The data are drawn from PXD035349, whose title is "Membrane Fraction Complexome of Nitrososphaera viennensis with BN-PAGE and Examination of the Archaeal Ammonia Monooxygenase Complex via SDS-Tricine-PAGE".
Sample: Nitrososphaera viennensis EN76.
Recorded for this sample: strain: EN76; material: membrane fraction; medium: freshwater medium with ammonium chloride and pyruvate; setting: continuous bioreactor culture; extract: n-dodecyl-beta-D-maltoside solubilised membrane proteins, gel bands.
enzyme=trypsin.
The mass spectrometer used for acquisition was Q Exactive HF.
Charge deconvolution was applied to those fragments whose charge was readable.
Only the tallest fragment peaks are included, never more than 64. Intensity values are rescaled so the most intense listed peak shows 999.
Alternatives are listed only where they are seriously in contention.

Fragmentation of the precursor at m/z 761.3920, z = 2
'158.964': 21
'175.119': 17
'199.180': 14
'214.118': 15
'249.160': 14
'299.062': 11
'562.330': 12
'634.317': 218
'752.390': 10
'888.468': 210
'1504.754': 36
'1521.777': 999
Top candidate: VNLAVDPFAVGQNR and a sodium ion in place of a proton (+21.982 Da), position not fixed by the fragments (0.40) or another sequence or form (0.60)
Labelled peaks:
175.119  y1
214.118  b2
634.317  b6
752.390  precursor-18^2
888.468  y8
1521.777  precursor